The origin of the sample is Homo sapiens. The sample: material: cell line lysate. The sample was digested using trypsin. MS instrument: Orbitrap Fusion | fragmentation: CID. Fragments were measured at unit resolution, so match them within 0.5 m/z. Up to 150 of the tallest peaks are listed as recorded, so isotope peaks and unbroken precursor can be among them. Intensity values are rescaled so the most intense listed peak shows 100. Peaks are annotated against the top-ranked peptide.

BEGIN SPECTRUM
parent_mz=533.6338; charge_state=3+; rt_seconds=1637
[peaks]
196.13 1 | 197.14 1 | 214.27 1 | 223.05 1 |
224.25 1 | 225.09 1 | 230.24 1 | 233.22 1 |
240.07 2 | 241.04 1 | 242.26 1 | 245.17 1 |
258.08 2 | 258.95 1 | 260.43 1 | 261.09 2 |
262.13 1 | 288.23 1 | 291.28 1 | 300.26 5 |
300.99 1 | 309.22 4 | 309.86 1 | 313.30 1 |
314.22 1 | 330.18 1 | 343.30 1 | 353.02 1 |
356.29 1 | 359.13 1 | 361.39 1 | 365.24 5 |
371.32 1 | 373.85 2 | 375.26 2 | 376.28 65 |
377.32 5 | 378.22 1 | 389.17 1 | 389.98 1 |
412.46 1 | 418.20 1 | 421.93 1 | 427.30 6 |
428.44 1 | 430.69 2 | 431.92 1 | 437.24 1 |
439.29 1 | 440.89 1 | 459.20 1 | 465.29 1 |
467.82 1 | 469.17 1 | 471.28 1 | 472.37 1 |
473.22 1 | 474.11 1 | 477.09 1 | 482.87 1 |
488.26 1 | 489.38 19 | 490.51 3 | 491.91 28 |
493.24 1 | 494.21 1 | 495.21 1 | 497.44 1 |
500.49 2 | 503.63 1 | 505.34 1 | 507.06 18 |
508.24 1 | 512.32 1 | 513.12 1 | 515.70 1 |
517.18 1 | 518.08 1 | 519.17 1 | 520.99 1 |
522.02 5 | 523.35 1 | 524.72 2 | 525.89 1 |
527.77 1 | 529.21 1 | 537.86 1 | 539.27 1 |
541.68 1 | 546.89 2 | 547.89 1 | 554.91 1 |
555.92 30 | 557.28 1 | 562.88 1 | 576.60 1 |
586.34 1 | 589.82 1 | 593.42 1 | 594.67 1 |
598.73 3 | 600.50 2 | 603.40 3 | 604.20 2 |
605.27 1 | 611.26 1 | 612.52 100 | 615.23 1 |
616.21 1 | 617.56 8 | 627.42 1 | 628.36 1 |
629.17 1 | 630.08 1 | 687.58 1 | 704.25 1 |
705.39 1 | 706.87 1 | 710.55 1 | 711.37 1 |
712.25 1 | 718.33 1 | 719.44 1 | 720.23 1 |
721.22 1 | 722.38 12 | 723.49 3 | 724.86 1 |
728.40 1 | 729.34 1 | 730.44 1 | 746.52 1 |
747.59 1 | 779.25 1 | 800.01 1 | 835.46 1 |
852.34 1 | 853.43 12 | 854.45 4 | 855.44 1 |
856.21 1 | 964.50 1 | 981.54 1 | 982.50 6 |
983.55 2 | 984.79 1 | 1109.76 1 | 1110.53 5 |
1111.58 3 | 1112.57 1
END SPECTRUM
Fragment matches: [(376.28, "y1 +K(tmt)"), (489.38, "y2 +L"), (617.56, "y3 +Q"), (309.22, "y3^2"), (373.85, "y4^2 +E"), (722.38, "b4"), (853.43, "b5 +M"), (427.30, "b5^2"), (982.50, "b6 +E"), (491.91, "b6^2"), (1110.53, "b7 +Q"), (555.92, "b7^2"), (612.52, "b8^2 +L"), (603.40, "b8-H2O^2"), (377.32, "y1 iso1"), (490.51, "y2 iso1"), (723.49, "b4 iso1"), (854.45, "b5 iso1"), (983.55, "b6 iso1"), (1111.58, "b7 iso1")]
Candidate: (tmt)-LYSEMEQLK(tmt)
ID confidence: very high, 99%
Could also be: none
Modifications: a TMT 6/10/11-plex tag on the N-terminus and a TMT 6/10/11-plex tag on K9 | Monoisotopic mass: 1597.8791 Da | Backbone bonds with an ion: 5 of 8 | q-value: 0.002 | Protein's organism: Homo sapiens | Order taken from the database: L1-E4